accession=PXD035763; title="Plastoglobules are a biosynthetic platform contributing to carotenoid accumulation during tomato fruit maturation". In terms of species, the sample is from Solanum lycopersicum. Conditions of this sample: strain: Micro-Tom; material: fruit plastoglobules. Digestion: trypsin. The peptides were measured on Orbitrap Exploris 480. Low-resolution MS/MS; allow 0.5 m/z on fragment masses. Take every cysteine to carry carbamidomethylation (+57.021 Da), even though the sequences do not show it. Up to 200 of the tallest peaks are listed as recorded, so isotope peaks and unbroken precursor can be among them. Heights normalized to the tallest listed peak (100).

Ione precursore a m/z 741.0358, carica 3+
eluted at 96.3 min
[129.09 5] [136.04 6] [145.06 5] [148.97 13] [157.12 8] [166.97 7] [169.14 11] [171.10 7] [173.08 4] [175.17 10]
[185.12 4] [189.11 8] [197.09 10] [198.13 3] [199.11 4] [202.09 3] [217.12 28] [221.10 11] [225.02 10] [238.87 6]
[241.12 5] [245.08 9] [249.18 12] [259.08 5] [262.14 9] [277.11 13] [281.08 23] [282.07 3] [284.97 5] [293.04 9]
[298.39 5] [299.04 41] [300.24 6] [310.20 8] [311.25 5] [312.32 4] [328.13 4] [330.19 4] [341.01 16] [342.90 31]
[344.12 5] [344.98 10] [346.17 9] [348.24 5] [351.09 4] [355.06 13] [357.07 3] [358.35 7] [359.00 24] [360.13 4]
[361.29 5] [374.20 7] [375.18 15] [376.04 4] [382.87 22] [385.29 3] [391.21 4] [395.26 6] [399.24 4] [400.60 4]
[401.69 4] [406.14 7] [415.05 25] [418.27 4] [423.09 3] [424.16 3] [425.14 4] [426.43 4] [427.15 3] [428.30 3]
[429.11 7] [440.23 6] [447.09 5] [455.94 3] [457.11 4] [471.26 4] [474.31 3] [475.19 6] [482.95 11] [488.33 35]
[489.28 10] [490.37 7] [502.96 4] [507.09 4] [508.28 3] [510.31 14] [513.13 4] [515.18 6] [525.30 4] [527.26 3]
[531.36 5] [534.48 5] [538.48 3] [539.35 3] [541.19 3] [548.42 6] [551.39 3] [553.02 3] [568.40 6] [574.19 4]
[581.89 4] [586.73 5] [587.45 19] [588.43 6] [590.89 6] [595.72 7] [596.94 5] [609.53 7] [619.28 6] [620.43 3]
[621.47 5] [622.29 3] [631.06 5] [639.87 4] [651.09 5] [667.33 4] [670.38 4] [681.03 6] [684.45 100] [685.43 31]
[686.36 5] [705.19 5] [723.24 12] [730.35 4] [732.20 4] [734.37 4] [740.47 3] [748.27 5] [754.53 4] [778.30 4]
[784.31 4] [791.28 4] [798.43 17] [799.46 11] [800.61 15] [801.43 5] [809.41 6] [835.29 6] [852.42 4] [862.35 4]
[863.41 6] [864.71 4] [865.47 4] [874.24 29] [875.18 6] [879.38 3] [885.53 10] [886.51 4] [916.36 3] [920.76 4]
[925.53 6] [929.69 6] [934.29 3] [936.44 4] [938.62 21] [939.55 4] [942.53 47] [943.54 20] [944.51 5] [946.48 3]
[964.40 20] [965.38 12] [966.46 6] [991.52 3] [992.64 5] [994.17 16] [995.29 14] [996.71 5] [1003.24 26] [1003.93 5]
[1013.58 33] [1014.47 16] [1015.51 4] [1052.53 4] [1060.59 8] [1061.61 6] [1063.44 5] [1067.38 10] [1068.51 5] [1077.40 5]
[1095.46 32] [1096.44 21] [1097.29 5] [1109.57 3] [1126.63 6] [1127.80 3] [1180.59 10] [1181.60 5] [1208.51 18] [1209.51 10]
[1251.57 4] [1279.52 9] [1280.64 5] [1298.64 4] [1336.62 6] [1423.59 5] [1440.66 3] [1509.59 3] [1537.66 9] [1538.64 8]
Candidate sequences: {"TDEEFGREMLAGSNPVLISR": "99%"}
Mods: none; Monoisotopic mass: 2220.0845 Da; Mass error: +0.5 ppm; Backbone bonds with an ion: 18 of 19; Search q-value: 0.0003; Order taken from the database: G6-R7
Assignments: y1+ 175.17, y2+ 262.14, y3+ 375.18, y4+ 488.33, y5+ 587.45, y6+ 684.45, y6++ 342.90, y7+ 798.43, y8+ 885.53, y9+ 942.53, y10+ 1013.58, y11+ 1126.63, y15++ 800.61, y16++ 874.24, y17++ 938.62, y18++ 1003.24, y19++ 1060.59, b2+ 217.12, b4+ 475.19, b7+ 835.29, b8+ 964.40, b8++ 482.95, b9+ 1095.46, b10+ 1208.51, b11+ 1279.52, b12+ 1336.62, b13+ 1423.59, b14+ 1537.66, y2-NH3+ 245.08, y18-H2O++ 994.17, b2-H2O+ 199.11, b3-H2O+ 328.13, b4-H2O+ 457.11, b9-H2O+ 1077.40, a2+ 189.11, y3+ M+1 376.04, y4+ M+1 489.28, y5+ M+1 588.43, y6+ M+1 685.43, y7+ M+1 799.46, y8+ M+1 886.51, y9+ M+1 943.54, b8+ M+1 965.38, y10+ M+1 1014.47, b9+ M+1 1096.44, y11+ M+1 1127.80, b10+ M+1 1209.51, b11+ M+1 1280.64, b14+ M+1 1538.64